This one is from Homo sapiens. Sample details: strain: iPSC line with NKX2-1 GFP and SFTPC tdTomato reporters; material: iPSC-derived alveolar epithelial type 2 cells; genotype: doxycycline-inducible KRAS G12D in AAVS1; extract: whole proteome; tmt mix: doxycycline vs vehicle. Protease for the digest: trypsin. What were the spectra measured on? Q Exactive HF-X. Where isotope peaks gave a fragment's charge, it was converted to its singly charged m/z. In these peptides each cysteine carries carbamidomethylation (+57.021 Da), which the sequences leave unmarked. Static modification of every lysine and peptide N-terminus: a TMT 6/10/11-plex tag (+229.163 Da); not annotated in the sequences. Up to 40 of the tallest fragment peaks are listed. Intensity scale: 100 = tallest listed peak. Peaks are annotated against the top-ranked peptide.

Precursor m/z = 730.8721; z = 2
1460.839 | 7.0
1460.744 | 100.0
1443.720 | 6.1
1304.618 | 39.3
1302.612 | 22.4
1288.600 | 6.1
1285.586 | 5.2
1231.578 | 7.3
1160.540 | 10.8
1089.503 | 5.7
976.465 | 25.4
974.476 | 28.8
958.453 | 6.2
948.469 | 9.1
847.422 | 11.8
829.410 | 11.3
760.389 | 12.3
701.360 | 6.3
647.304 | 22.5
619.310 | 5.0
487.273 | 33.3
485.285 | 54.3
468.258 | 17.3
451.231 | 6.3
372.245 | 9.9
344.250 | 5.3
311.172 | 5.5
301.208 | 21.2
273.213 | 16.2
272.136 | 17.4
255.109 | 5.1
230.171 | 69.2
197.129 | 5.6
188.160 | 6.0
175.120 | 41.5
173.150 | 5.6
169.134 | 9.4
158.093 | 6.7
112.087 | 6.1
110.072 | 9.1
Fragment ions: imm. R-NH3 (112.087); y1-NH3 (158.093); int(PV-CO) (169.134); y1 (175.120); int(PV) (197.129); cleaved tag (230.171); y2-NH3 (272.136); a1 (273.213); b1 (301.208); int(PVN) (311.172); a2 (344.250); b2 (372.245); y4-NH3 (468.258); y4 (485.285); b3 (487.273); a4 (619.310); b4 (647.304); y6 (701.360); b5 (760.389); b6-H2O (829.410); b6 (847.422); a7 (948.469); b7-H2O (958.453); y8 (974.476); b7 (976.465); y9 (1089.503); y10 (1160.540); precursor (1460.744)
First choice: AADCISEPVNR
ID confidence: 99%
Modified residues: only the fixed ones | Intensity explained: 82% | Measured neutral mass: 1459.730 Da | Order taken from the database: P8-N10